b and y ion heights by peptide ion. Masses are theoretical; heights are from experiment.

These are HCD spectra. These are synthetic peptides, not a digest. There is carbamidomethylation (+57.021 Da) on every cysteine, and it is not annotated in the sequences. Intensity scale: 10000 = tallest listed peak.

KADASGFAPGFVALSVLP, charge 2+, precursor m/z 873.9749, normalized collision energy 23
{116.071, 2085} <y1>
{229.155, 7632} <y2>
{574.790, 3035} <b12(2+)>
{610.309, 7354} <b13(2+)>
{666.851, 6553} <b14(2+)>
{677.325, 1702} <b7>
{710.367, 8394} <b15(2+)>
{748.362, 4373} <b8>
{759.901, 5112} <b16(2+)>
{816.443, 10000} <b17(2+)>
{1219.611, 1962} <b13>

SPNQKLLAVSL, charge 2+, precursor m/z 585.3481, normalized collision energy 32
{132.102, 3086} <y1>
{185.092, 712} <b2>
{219.134, 10000} <y2>
{299.135, 274} <b3>
{318.202, 535} <y3>
{389.239, 409} <y4>
{391.232, 454} <b7(2+)>
{426.751, 838} <b8(2+)>
{427.194, 859} <b4>
{519.801, 478} <b10(2+)>
{541.832, 336} <y10(2+)>
{555.289, 760} <b5>
{668.373, 1013} <b6>
{781.457, 1357} <b7>
{852.494, 5708} <b8>
{951.562, 4800} <b9>
{1038.594, 817} <b10>

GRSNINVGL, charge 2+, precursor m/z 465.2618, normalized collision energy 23
{132.102, 2888} <y1>
{189.123, 7148} <y2>
{288.192, 1335} <y3>
{321.670, 2769} <b6(2+)>
{371.204, 2236} <b7(2+)>
{399.714, 927} <b8(2+)>
{402.235, 306} <y4>
{415.205, 328} <b4>
{528.289, 1381} <b5>
{642.332, 8101} <b6>
{741.400, 10000} <b7>
{798.422, 4109} <b8>

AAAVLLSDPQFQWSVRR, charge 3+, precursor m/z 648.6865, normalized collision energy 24
{143.081, 1120} <b2>
{175.119, 81} <y1>
{214.119, 2974} <b3>
{313.187, 2460} <b4>
{426.271, 1559} <b5>
{489.767, 18} <y7(2+)>
{539.355, 682} <b6>
{553.796, 17} <y8(2+)>
{602.323, 3953} <y9(2+)>
{626.387, 102} <b7>
{659.836, 1145} <y10(2+)>
{703.352, 5210} <y11(2+)>
{741.414, 54} <b8>
{759.894, 7715} <y12(2+)>
{816.436, 10000} <y13(2+)>
{865.970, 1965} <y14(2+)>
{901.489, 1375} <y15(2+)>
{937.008, 51} <y16(2+)>

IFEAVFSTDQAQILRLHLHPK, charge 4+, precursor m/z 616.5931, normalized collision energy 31
{147.113, 799} <y1>
{191.116, 151} <y3(2+)>
{244.166, 5298} <y2>
{261.160, 4707} <b2>
{381.224, 1660} <y3>
{390.202, 1511} <b3>
{461.239, 1964} <b4>
{494.309, 287} <y4>
{507.322, 748} <y8(2+)>
{557.321, 227} <y14(3+)>
{560.308, 1398} <b5>
{563.864, 890} <y9(2+)>
{586.332, 253} <y15(3+)>
{627.893, 1881} <y10(2+)>
{631.367, 517} <y5>
{635.355, 1113} <y16(3+)>
{663.412, 3425} <y11(2+)>
{668.378, 215} <y17(3+)>
{707.376, 294} <b6>
{727.441, 3926} <y12(2+)>
{744.452, 174} <y6>
{784.955, 4688} <y13(2+)>
{835.478, 5391} <y14(2+)>
{878.995, 10000} <y15(2+)>
{952.529, 9448} <y16(2+)>
{1002.063, 1274} <y17(2+)>
{1037.581, 1228} <y18(2+)>

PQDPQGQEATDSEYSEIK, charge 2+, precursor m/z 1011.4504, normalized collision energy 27
{147.113, 1127} <y1>
{226.119, 3564} <b2>
{260.197, 1731} <y2>
{341.146, 10000} <b3>
{389.239, 559} <y3>
{438.198, 553} <b4>
{476.271, 1564} <y4>
{566.257, 1923} <b5>
{623.278, 712} <b6>
{639.335, 1562} <y5>
{751.337, 1686} <b7>
{768.377, 446} <y6>
{792.855, 165} <y14(2+)>
{841.381, 5781} <y15(2+)>
{855.409, 2290} <y7>
{880.380, 1278} <b8>
{898.895, 1888} <y16(2+)>
{951.417, 943} <b9>
{962.924, 402} <y17(2+)>
{970.436, 919} <y8>
{1052.464, 470} <b10>
{1071.484, 1826} <y9>
{1142.521, 2263} <y10>
{1167.491, 1024} <b11>
{1254.523, 166} <b12>
{1271.564, 2029} <y11>
{1383.566, 974} <b13>
{1399.622, 613} <y12>
{1456.644, 2283} <y13>
{1546.629, 171} <b14>
{1681.755, 4092} <y15>
{1762.704, 441} <b16>
{1796.782, 1366} <y16>